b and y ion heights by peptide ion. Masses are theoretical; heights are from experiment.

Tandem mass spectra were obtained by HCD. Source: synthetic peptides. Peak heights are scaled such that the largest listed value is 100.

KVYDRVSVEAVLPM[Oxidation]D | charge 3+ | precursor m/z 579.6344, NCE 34
134.045 11 y1
228.171 3 b2
281.080 29 y2
378.133 100 y3
424.735 2 b7²⁺
474.269 4 b8²⁺
491.217 3 y4
506.261 2 b4
538.790 17 b9²⁺
574.309 79 b10²⁺
616.321 1 y11²⁺
623.843 59 b11²⁺
661.323 4 y6
680.385 17 b12²⁺
848.462 1 b7
947.531 1 b8
1076.573 3 b9
1147.611 10 b10
1246.679 7 b11

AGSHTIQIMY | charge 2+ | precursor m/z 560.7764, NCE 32
129.066 1 b2
182.081 52 y1
284.148 1 b6²⁺
313.122 29 y2
348.177 17 b7²⁺
353.157 7 b4
404.719 3 b8²⁺
426.206 3 y3
454.204 16 b5
567.289 25 b6
667.348 6 y5
695.347 100 b7
808.431 78 b8
939.472 8 b9

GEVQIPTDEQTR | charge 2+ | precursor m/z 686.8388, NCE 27
175.119 4 y1
187.071 6 b2
286.140 9 b3
414.198 13 b4
423.701 6 y7²⁺
527.282 11 b5
533.268 3 y4
846.395 100 y7
959.479 14 y8
1087.538 4 y9

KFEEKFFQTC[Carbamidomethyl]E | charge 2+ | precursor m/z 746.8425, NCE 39
148.060 16 y1
276.171 22 b2
308.091 100 y2
331.679 1 b5²⁺
405.213 29 b3
409.139 17 y3
478.747 2 b7²⁺
480.218 5 y7²⁺
534.256 33 b4
537.197 2 y4
593.301 1 b9²⁺
662.351 11 b5
684.266 1 y5
809.419 7 b6
956.488 4 b7
959.429 2 y7
1084.546 2 b8

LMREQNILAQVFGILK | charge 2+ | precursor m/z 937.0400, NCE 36
147.113 81 y1
245.132 3 b2
260.197 100 y2
373.281 11 y3
401.233 6 b3
430.302 39 y4
499.776 38 b8²⁺
530.276 7 b4
535.295 37 b9²⁺
577.371 36 y5
599.324 50 b10²⁺
648.858 27 b11²⁺
658.334 6 b5
676.439 6 y6
772.377 40 b6
885.461 66 b7
998.545 72 b8
1069.582 84 b9
1197.641 98 b10
1296.709 31 b11
1443.778 12 b12
1500.799 58 b13
1613.883 13 b14
1726.967 5 b15

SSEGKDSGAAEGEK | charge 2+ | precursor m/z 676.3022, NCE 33
147.113 30 y1
175.071 15 b2
276.155 6 y2
333.177 47 y3
361.135 4 b4
462.219 13 y4
489.230 3 b5
496.238 11 y10²⁺
510.217 4 b11²⁺
524.749 41 y11²⁺
533.257 27 y5
589.270 27 y12²⁺
604.257 16 b6
632.786 24 y13²⁺
661.315 26 y7
691.289 4 b7
748.347 41 y8
819.348 6 b9
863.374 100 y9
890.385 6 b10
991.469 19 y10
1019.428 14 b11
1048.491 35 y11
1076.449 4 b12
1177.533 4 y12
1205.492 9 b13

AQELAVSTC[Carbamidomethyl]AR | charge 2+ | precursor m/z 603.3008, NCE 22
175.119 3 y1
200.103 63 b2
246.156 3 y2
329.146 51 b3
347.171 1 y6²⁺
382.690 1 y7²⁺
406.187 8 y3
439.232 1 y8²⁺
442.230 28 b4
503.753 5 y9²⁺
507.234 19 y4
513.267 33 b5
567.782 6 y10²⁺
594.266 100 y5
612.335 27 b6
693.335 78 y6
699.367 5 b7
764.372 80 y7
800.415 1 b8
877.456 39 y8
960.445 1 b9
1006.499 62 y9
1031.483 1 b10

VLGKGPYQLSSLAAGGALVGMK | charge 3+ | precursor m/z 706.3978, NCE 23
147.113 18 y1
213.160 14 b2
335.175 11 y3
398.276 13 b4
434.243 10 y4
478.782 12 b9²⁺
565.814 10 b11²⁺
622.356 15 b12²⁺
657.874 38 b13²⁺
675.386 33 y7
693.393 35 b14²⁺
721.904 16 b15²⁺
732.407 100 y8
803.444 78 y9
831.948 6 y17²⁺
843.472 10 b8
874.482 79 y10
892.009 10 b19²⁺
953.017 31 y20²⁺
987.566 8 y11
1074.598 8 y12
1130.620 10 b11
1905.026 6 y20

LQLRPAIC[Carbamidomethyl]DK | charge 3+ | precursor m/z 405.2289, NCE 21
147.113 2 y1
242.150 11 b2
256.171 2 b4²⁺
262.140 1 y2
268.131 1 y4²⁺
304.698 1 b5²⁺
340.216 1 b6²⁺
352.176 2 y6²⁺
355.234 1 b3
396.758 1 b7²⁺
422.170 2 y3
430.226 4 y7²⁺
476.773 1 b8²⁺
486.768 100 y8²⁺
511.335 1 b4
534.287 1 b9²⁺
535.254 1 y4
550.798 67 y9²⁺
606.292 1 y5
679.425 1 b6
703.344 3 y6
792.509 1 b7
859.445 1 y7

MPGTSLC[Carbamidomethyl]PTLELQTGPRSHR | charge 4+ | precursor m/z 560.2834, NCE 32
175.119 17 y1
200.109 2 y3²⁺
229.101 1 b2
326.686 1 y5²⁺
355.196 4 y6²⁺
387.170 3 b4
399.210 2 y3
405.720 4 y7²⁺
469.749 15 y8²⁺
474.202 11 b5
497.939 18 y13³⁺
526.291 45 y9²⁺
551.283 5 y14³⁺
587.286 19 b6
590.813 80 y10²⁺
647.355 84 y11²⁺
697.879 30 y12²⁺
746.405 100 y13²⁺
945.417 2 b9

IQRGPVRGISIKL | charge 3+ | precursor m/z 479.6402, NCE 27
132.102 25 y1
228.140 1 b4²⁺
242.150 2 b2
260.197 12 y2
373.281 1 y3
398.251 1 b3
404.251 2 b7²⁺
460.313 1 y4
489.304 2 b9²⁺
520.335 1 y10²⁺
532.820 24 b10²⁺
589.362 100 b11²⁺
598.385 6 y11²⁺
653.409 59 b12²⁺
662.415 26 y12²⁺

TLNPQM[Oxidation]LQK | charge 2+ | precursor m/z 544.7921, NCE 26
147.113 7 y1
215.139 50 b2
275.171 3 y2
329.182 18 b3
332.178 1 y5²⁺
380.705 21 y6²⁺
388.255 2 y3
437.726 43 y7²⁺
494.268 2 y8²⁺
535.291 4 y4
663.349 4 y5
701.329 1 b6
760.402 100 y6
814.413 1 b7
874.445 81 y7
942.471 2 b8